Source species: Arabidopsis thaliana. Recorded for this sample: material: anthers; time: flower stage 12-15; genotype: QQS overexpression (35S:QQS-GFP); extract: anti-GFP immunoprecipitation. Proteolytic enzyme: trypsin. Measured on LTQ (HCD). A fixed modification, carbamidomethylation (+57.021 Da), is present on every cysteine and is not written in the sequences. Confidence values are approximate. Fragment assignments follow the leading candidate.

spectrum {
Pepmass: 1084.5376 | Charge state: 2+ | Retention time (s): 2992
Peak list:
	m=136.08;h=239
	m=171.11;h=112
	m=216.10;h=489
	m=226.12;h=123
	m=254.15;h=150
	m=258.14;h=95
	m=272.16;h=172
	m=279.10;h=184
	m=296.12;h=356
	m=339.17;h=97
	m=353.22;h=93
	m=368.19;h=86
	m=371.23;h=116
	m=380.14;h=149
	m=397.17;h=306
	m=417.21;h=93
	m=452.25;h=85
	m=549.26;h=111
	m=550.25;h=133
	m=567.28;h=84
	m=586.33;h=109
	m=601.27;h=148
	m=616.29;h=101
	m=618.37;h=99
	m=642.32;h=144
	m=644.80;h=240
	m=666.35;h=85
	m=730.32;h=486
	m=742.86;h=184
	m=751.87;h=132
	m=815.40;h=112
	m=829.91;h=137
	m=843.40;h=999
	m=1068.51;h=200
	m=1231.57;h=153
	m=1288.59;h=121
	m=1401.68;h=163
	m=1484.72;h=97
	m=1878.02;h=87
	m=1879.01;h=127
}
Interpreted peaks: 843.40 = b8; 216.10 = int TN; 730.32 = b7; 296.12 = y2; 397.17 = y3; 644.80 = b12^2+; 136.08 = immonium Y; 1068.51 = b10; 279.10 = y2-NH3; 742.86 = b14-H2O^2+; 272.16 = int GLT; 1401.68 = b13; 1231.57 = b11; 254.15 = int GLT-H2O; 380.14 = y3-NH3; 601.27 = b6; 829.91 = b16^2+; 550.25 = y5-NH3; 751.87 = b14^2+; 226.12 = int PQ; 1288.59 = b12; 371.23 = int GLTV; 171.11 = int GL; 815.40 = a8; 549.26 = y5-H2O; 616.29 = b11^2+; 1484.72 = b14-H2O; 258.14 = int TVG; 666.35 = y6; 567.28 = y5
Peptide: ASAYAHELPQYGLTVGLTNY
Conf.: 99%
Modifications: none; Matched intensity: 86%; Neutral mass: 2167.061 Da